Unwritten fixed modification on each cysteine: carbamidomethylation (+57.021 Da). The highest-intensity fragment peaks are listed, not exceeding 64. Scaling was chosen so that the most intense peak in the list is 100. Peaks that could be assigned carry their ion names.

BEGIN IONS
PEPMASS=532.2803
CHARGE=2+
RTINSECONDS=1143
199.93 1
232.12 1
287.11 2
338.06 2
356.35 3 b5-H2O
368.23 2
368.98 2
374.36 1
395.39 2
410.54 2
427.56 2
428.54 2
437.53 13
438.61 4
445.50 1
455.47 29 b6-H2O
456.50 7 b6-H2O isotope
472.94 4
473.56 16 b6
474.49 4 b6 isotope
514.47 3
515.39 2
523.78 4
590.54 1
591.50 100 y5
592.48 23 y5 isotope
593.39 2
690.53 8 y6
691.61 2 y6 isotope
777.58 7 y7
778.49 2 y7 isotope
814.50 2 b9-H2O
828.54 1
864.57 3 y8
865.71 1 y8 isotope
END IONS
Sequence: AGASSVPVYGR (prob. 0.99)
Modified residues: none | Chemical formula: C46H74N14O15 | Calculated mass: 1062.5458 Da | Mass error: +0.2 ppm | Cleavages seen: 4 of 10 | From protein: N-acetylmuramoyl-L-alanine amidase (SLIV_27125, A0ABM5R7J6) | Position in protein: 584-594 | Observed mass: 1062.546 Da | Stretches of unproven order: A1-A3, P7-R11

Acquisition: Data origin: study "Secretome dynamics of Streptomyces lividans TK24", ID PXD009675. Organism of origin: Streptomyces lividans TK24. The enzyme used for digestion was trypsin. The fragmentation method was CID. Expect fragment mass errors of up to 0.5 m/z.